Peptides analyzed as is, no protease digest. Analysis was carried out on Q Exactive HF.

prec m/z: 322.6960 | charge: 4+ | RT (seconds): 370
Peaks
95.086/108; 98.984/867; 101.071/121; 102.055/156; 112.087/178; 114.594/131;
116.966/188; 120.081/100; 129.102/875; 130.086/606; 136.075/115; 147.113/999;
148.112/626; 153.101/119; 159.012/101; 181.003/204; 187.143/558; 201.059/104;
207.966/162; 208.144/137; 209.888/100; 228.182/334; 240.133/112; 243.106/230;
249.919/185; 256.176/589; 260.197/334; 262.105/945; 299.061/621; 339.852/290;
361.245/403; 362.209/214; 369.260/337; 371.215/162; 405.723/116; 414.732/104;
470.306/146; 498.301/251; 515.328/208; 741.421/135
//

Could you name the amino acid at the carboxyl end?
Lysine, written K.

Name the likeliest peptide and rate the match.
RVLEKDSVTLK
Reliability: 99%

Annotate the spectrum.
147.113 y1, 129.102 y1-18, 130.086 y1-17, 256.176 b2, 361.245 y3, 369.260 b3, 260.197 y2, 228.182 a2, 498.301 b4, 362.209 b6-18^2, 112.087 R-17 immonium, 371.215 b6^2, 102.055 E immonium, 470.306 a4, 741.421 b6, 405.723 b7-18^2, 414.732 b7^2, 120.081 b2-17^2